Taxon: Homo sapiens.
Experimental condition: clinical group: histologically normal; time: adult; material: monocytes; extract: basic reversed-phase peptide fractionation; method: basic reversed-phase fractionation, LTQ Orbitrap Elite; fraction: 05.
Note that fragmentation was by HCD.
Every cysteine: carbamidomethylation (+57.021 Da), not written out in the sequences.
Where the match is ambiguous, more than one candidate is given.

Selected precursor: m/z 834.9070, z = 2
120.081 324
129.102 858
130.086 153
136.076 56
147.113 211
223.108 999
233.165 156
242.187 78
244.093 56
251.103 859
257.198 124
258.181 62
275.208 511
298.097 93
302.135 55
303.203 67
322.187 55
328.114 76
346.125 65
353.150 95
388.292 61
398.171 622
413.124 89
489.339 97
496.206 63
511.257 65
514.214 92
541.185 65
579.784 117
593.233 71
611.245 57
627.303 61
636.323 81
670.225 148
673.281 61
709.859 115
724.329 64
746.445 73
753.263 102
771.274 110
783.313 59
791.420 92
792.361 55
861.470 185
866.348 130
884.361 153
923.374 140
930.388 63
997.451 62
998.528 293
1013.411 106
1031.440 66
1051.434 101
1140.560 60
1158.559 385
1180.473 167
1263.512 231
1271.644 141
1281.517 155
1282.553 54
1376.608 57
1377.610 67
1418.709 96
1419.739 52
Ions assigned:
  147.113 y1
  275.208 y2
  388.292 y3
  489.339 y4
  746.445 y6
  861.470 y7
  998.528 y8
  1158.559 y9
  579.784 y9++
  1271.644 y10
  636.323 y10++
  1418.709 y11
  709.859 y11++
  251.103 b2
  398.171 b3
  511.257 b4
  923.374 b7
  1051.434 b8
  1180.473 b9
  1281.517 b10
  129.102 y1-H2O
  130.086 y1-NH3
  257.198 y2-H2O
  258.181 y2-NH3
  1263.512 b10-H2O
  223.108 a2
  242.187 internal IK
  244.093 internal DQ
  298.097 internal CH
  413.124 internal CHD
  541.185 internal CHDQ
  120.081 immonium F
  136.076 immonium Y
Ranked matches:
1. SYFICHDQETIKK (0.99)
Share of listed intensity explained: 76%
Bond coverage: 11 of 12
Protein: Phosphopentomutase (PGM2, Q96G03)
Protein positions: 480-492
Protein's organism: Homo sapiens
Order not shown by the fragments: S1-Y2